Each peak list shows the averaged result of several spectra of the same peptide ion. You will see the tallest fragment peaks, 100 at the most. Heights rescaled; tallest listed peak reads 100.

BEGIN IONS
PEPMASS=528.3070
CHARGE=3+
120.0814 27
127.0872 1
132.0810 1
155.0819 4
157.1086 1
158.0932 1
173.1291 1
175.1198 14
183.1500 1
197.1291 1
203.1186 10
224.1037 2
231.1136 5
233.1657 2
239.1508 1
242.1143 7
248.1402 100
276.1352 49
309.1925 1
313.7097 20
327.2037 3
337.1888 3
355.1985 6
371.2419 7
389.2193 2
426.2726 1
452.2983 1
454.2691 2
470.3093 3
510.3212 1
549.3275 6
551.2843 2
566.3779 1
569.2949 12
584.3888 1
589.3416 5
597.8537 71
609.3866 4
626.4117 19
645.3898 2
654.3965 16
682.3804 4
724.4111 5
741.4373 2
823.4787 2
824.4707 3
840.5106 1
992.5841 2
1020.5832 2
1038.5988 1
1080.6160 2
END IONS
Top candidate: (cam)-AFLPGSLVDVRPVR
Assignment confidence: very high
Mods: carbamidomethylation on the N-terminus; Chemical formula: C72H119N21O19; Cleavages seen: 8 of 13; Protein: Small ribosomal subunit protein bS1 (rpsA, P0AG67); Location: 129-142; Organism: Escherichia coli; Stretches of unproven order: A1-F2, G5-L7, V10-R11, P12-V13
Interpreted peaks:
175.1198 y1
371.2419 y3
626.4117 y5
313.7097 y5^2
741.4373 y6
840.5106 y7
549.3275 y10^2
597.8537 y11^2
654.3965 y12^2
276.1352 b2
389.2193 b3
157.1086 y1-18
158.0932 y1-17
510.3212 y4-17
609.3866 y5-17
724.4111 y6-17
823.4787 y7-17
1080.6160 y10-17
589.3416 y11-17^2
645.3898 y12-18^2
824.4707 b8-18
248.1402 a2
127.0872 internal PG-28
155.0819 internal PG
197.1291 internal PV
224.1037 internal PGS-18
242.1143 internal PGS
355.1985 internal LPGS
452.2983 internal VRPV
454.2691 internal PGSLV
569.2949 internal PGSLVD
120.0814 imm(F)

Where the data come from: Sampled organism(s): Escherichia coli. Tandem mass spectra were obtained by HCD.